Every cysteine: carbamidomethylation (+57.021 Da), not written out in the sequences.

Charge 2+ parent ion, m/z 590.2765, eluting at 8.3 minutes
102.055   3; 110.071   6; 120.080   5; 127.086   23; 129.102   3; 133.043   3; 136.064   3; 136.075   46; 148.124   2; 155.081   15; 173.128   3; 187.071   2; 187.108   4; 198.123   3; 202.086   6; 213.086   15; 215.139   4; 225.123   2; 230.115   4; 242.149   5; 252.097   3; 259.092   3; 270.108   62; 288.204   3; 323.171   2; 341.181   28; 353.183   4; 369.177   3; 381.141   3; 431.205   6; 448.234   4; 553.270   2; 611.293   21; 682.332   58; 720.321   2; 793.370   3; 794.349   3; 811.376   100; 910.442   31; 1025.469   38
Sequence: GPDVEAYCLR (very strong)
Error: -0.5 ppm
Explained intensity: 87%
Backbone bonds with an ion: 7 of 9
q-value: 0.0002
Stretches of unproven order: G1-P2, L9-R10
What each peak is: 811.376 (y6), 270.108 (b3), 682.332 (y5), 136.075 (Y immonium), 1025.469 (y8), 910.442 (y7), 341.181 (a4), 127.086 (a2), 611.293 (y4), 155.081 (b2), 213.086 (internal-PD), 431.205 (y3-NH3), 448.234 (y3), 252.097 (b3-H2O), 288.204 (y2), 793.370 (y6-H2O), 794.349 (y6-NH3), 369.177 (b4), 102.055 (E immonium), 133.043 (C(cam) immonium)

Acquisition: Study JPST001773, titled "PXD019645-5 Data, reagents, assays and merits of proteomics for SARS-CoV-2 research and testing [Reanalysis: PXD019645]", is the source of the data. Proteins were cut into peptides with trypsin. For these measurements the instrument was Orbitrap Fusion Lumos.